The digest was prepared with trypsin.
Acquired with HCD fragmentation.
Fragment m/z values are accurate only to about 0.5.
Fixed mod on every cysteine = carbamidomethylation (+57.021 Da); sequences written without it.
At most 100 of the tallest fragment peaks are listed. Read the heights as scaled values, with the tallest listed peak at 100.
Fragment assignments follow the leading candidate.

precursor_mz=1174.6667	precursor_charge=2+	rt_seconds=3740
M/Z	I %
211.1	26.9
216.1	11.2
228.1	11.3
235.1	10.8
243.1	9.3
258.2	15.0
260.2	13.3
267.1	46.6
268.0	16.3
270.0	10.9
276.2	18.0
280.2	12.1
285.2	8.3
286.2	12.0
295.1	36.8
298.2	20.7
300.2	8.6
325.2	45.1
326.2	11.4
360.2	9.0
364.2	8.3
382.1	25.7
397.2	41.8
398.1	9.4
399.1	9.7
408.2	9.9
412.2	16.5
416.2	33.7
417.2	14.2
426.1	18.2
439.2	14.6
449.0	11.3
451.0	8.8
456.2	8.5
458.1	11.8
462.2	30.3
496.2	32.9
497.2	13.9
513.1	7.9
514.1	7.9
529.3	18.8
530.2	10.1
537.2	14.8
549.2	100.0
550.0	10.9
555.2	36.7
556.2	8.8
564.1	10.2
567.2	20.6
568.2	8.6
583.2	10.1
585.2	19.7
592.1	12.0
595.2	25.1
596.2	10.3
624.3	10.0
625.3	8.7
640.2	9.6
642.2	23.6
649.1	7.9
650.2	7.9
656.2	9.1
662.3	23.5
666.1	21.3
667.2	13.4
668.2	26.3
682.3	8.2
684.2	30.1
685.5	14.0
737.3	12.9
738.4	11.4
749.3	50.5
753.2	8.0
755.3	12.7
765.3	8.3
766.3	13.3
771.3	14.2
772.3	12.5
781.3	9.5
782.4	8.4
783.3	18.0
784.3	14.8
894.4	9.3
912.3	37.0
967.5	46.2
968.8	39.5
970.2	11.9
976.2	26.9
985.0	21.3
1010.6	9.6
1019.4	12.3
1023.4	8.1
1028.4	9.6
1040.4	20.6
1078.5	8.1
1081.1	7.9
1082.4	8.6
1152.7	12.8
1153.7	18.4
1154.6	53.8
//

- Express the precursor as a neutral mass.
  Subtract 1.00728 from the m/z and multiply the result by 2: 2347.319 Da.

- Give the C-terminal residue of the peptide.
  It is lysine (K).

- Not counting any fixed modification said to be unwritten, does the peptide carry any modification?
  Nope.

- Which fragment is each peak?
  y2-NH3: 243.1
a3: 258.2
y2: 260.2
b3: 286.2
b4: 399.1
y4: 416.2
b5: 456.2
y5: 529.3
b6-H2O: 567.2
b6-H2O 13C: 568.2
b6: 585.2
y6-H2O: 624.3
y6: 642.2
a7: 656.2
b7-H2O: 666.1
b7: 684.2
y7-H2O: 753.2
a8: 755.3
b8-H2O: 765.3
y7: 771.3
b8: 783.3
y9: 967.5
y20 2+: 1081.1
b10: 1082.4
y11: 1152.7

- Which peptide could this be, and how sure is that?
  1. TSPLGEVVWINGQPVEIIGVLK	99%

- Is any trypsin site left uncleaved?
  The peptide contains none.

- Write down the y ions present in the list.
  y2, y4, y5, y6, y7, y9, y11 and y20.

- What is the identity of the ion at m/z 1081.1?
  m/z 1081.1 = y20 2+; the last 20 residues (PLGEVVWINGQPVEIIGVLK), charge 2+.